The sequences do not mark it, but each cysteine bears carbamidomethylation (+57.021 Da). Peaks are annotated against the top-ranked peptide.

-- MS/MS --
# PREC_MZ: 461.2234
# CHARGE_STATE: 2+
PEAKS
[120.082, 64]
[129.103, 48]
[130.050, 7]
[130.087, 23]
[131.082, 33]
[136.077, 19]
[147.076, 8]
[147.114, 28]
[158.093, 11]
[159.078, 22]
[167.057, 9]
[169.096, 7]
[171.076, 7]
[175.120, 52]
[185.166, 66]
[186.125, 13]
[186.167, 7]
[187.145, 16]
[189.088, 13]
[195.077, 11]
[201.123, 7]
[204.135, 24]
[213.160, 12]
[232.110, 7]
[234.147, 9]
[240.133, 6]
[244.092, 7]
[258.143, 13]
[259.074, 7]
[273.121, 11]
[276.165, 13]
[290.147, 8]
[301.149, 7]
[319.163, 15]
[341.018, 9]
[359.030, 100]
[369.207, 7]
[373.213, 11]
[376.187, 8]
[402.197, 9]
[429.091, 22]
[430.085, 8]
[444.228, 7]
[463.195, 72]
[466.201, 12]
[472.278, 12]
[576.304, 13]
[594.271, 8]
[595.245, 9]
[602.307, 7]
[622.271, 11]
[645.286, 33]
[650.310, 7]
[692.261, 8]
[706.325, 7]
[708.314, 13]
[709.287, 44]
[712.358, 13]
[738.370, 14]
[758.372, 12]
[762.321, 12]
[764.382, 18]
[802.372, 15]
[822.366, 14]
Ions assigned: 147.114 = y1 | 204.135 = y2 | 319.163 = y3 | 466.201 = y4 | 595.245 = y5 | 709.287 = y6 | 822.366 = y7 | 213.160 = b2 | 129.103 = y1-H2O | 130.087 = y1-NH3 | 186.125 = y2-H2O | 645.286 = y6-CH4SO | 692.261 = y6-NH3 | 758.372 = y7-CH4SO | 185.166 = a2 | 186.167 = a2 isotope
Peptide: VLNEM[Oxidation]N[Deamidated]GK (near certain, 99%)
Modifications: oxidation on M5 and deamidation on N6
Molecular formula: C37H64N10O15S
Calculated monoisotopic mass: 920.4273 Da
Precursor error: +5.3 ppm
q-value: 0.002

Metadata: Species: Arabidopsis thaliana. Sample details: strain: Col-0; genotype: wild type; material: seedlings (cotyledons); treatment: lincomycin; time: 6 days after sowing; extract: soluble protein fraction. Enzyme used for proteolysis: trypsin. The experiment used Q Exactive as its mass spectrometer.